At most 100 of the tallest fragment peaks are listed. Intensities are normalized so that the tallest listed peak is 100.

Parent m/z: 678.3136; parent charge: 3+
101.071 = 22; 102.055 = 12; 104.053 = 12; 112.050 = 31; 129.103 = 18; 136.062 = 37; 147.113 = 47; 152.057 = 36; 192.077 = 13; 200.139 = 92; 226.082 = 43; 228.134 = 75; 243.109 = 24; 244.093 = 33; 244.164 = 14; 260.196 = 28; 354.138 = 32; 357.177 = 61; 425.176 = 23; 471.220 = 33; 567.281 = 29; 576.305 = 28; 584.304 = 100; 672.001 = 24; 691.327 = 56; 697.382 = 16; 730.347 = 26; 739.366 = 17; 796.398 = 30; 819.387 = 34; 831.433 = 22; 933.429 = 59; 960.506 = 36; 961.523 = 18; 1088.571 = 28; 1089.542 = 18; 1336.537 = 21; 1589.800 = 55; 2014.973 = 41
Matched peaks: 147.113 is y1, 260.196 is y2, 576.305 is y5, 691.327 is y6, 819.387 is y7, 933.429 is y8, 1336.537 is y11, 228.134 is b2, 357.177 is b3, 471.220 is b4, 584.304 is b5, 697.382 is b6, 129.103 is y1-H2O, 567.281 is b5-NH3, 200.139 is a2, 226.082 is int(EN-H2O), 243.109 is int(NQ), 244.093 is int(EN), 101.071 is Imm-Q, 102.055 is Imm-E
Peptide: NLENIIENC(cam)NQDNSDLK (confidence 0.99)
Chemical formula: C81H133N25O34S
Precursor mass error: +1.1 ppm
Intensity explained: 62%
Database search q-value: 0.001
Organism: Exaiptasia diaphana
Neutral mass: 2031.919 Da
Order not fixed by the main ion series: N1-L2, E7-C9, N13-D15

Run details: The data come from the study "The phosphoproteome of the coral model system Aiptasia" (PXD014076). The analysed material came from Exaiptasia diaphana. Sample details: material: whole anemones; extract: TiO2 phosphopeptide enrichment after high pH fractionation. The digestion used trypsin. Fragments with a clear isotope pattern were recalculated as singly charged ions.